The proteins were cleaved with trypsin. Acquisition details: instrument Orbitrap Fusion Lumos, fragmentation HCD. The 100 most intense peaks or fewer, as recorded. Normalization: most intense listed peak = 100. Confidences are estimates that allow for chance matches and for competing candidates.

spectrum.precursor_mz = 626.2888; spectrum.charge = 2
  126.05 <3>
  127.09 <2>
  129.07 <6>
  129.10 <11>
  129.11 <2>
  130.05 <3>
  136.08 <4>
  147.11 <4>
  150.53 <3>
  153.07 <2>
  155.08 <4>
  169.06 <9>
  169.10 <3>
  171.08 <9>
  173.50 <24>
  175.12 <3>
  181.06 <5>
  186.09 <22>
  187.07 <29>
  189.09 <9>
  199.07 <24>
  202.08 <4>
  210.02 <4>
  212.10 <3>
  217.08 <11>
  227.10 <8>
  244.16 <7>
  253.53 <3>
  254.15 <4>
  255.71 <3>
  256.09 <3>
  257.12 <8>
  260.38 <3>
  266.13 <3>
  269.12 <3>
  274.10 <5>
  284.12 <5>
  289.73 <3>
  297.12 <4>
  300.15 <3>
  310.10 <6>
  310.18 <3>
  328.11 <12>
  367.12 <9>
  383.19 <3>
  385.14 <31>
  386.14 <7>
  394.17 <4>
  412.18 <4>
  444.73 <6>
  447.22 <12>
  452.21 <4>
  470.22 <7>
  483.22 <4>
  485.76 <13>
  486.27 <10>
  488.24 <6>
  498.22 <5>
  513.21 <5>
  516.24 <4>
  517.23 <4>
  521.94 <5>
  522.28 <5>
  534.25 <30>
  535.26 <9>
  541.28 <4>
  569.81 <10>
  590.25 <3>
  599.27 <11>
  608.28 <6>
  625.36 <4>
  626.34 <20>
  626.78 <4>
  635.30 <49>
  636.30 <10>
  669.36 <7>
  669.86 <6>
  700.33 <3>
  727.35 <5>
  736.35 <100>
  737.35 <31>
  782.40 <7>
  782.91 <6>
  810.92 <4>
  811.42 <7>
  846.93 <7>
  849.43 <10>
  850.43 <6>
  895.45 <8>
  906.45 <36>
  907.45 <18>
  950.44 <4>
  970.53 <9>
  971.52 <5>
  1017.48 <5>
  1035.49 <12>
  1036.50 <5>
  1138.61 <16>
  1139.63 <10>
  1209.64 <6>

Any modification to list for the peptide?
No, none.

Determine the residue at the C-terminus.
That is lysine (K).

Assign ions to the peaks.
736.35 y7, 635.30 y6, 906.45 y9, 385.14 b4-H2O, 737.35 y7 13C, 534.25 y5, 187.07 int. EG, 199.07 b2-H2O, 907.45 y9 13C, 328.11 b3-H2O, 447.22 y4, 1035.49 y10, 599.27 b6-H2O, 217.08 b2, 129.10 y1-H2O, 636.30 y6 13C, 849.43 y8, 189.09 a2, 169.06 int. EG-H2O, 535.26 y5 13C, 386.14 b4-H2O 13C, 850.43 y8 13C, 444.73 y9-H2O++, 1036.50 y10 13C, 498.22 b5-H2O, 274.10 int. SEG, 1017.48 y10-H2O, 147.11 y1, 517.23 y5-NH3, 300.15 int. EGL, 256.09 int. SEG-H2O

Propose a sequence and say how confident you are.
{"ESEGLTTSGNEK": 0.99}

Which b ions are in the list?
b2.